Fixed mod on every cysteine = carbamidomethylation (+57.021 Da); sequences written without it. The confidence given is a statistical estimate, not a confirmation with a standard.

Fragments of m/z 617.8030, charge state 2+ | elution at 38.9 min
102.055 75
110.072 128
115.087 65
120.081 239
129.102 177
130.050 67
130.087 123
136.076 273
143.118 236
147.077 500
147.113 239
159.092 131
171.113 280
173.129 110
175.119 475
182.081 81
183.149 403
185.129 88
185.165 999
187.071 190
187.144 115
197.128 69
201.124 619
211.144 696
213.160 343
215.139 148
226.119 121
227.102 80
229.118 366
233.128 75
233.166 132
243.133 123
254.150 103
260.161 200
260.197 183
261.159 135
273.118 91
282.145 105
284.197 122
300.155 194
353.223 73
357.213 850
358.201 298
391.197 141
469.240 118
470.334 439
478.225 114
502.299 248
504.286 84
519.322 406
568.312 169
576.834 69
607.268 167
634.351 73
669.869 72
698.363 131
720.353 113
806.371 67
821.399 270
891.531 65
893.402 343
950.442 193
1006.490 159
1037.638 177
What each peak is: E immonium (102.055); y1 (175.119); a2 (201.124); b2 (229.118); y6 (806.371); y7 (893.402); y8 (1006.490)
Top candidate: DIISEEEIMR
Estimated confidence: likely, 70%
Observed mass: 1233.591 Da

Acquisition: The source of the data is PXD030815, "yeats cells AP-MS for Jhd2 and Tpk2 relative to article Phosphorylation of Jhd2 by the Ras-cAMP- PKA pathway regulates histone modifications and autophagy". Organism(s): Saccharomyces cerevisiae. Experimental condition: material: affinity-purified protein complexes from cell lysate; medium: YPD rich medium; time: grown to OD600 1.0; extract: anti-FLAG or IgG bead affinity purification, on-bead trypsin digest. Proteins were digested with trypsin. Instrument: Q Exactive HF, HCD.